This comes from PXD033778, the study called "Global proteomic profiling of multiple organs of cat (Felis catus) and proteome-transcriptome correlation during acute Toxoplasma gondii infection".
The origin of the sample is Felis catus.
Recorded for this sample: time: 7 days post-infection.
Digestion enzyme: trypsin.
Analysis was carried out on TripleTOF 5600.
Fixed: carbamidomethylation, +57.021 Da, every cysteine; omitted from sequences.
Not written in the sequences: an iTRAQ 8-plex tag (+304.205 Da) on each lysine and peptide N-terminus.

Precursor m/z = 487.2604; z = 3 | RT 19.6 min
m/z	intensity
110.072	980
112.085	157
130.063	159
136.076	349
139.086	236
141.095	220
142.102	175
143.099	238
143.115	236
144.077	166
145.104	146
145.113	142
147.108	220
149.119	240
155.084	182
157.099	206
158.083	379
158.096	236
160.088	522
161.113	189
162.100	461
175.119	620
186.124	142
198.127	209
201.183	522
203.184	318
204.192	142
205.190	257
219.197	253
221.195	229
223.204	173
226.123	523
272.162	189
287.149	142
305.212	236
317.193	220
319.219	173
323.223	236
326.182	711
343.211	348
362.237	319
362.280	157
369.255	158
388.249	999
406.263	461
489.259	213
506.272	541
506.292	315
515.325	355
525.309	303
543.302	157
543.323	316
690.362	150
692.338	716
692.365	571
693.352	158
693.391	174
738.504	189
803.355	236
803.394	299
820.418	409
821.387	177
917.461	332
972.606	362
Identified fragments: 110.072: imm. H, 326.182: y3-NH3+, 175.119: y1+, 692.365: y5+, 506.272: y4+, 406.263: b1+, 820.418: y6+, 515.325: a2+, 136.076: imm. Y, 343.211: y3+, 917.461: y7+, 543.323: b2+, 525.309: b2-H2O+, 803.394: y6-NH3+, 305.212: whole tag, 272.162: b2++
Proposed sequence: THPQWYPAR [0.99]
Modified residues: only the fixed ones
Elemental formula: C61[13C]7H98N19[15N]O16
Share of listed intensity explained: 36%
Bond coverage: 7 of 8
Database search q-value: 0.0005
Protein: very-long-chain enoyl-CoA reductase (TECR, A0ABI8AS06)
Organism: Felis catus
Measured neutral mass: 1458.759 Da